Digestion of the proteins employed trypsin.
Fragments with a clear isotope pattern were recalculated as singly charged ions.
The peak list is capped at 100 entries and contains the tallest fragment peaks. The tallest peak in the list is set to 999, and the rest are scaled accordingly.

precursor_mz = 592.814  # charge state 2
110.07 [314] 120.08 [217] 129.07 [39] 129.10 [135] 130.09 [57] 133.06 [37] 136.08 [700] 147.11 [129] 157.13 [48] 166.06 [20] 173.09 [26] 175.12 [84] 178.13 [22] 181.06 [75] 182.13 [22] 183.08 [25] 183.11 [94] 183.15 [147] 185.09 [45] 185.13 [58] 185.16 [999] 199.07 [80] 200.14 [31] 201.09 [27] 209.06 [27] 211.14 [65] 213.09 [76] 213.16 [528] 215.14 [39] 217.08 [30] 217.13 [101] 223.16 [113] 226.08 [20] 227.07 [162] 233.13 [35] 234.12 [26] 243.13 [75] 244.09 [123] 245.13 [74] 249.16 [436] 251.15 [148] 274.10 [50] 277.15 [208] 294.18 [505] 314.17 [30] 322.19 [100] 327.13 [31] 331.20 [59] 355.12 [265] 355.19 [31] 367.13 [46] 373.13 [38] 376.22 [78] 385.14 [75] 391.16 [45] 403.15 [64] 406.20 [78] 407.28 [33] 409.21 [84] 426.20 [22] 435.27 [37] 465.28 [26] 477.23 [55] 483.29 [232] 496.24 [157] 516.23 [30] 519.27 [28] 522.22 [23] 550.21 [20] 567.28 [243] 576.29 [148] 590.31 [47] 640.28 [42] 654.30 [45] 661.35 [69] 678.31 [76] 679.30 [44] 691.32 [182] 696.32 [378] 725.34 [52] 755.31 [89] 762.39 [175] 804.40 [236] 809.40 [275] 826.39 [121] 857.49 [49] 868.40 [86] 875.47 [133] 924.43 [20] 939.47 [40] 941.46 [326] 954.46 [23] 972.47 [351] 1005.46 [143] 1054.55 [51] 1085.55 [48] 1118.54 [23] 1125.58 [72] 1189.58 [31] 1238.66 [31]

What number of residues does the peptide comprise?
Residues: 10.

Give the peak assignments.
- 120.08: F immonium
- 129.10: y1-H2O
- 130.09: y1-NH3
- 136.08: Y immonium
- 147.11: y1
- 173.09: int(EA-CO)
- 183.08: int(EA-H2O)
- 185.16: a2
- 201.09: int(EA)
- 213.16: b2
- 215.14: int(IE-CO)
- 243.13: int(IE)
- 274.10: int(ASD)
- 277.15: y2-NH3
- 294.18: y2
- 314.17: int(IEA)
- 376.22: b3
- 403.15: int(EASD)
- 406.20: int(YIE)
- 496.24: y4
- 567.28: y5
- 678.31: y6-H2O
- 696.32: y6
- 809.40: y7
- 954.46: y8-H2O
- 972.47: y8
- 1085.55: y9

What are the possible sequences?
1) VLYIEASDFK | 0.99

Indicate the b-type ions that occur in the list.
b2 and b3.

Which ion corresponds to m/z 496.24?
For m/z 496.24, the assignment is y4: the last 4 residues (SDFK), charge 1+.

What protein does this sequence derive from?
Probable glutamine--tRNA ligase (LOC118263584, A0A9R0F5V4, Spodoptera frugiperda), residues 623 to 632 (not unique: other genes encoding it, 1).

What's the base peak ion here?
m/z 185.16 is a2: the first 2 residues (VL), charge 1+, minus CO.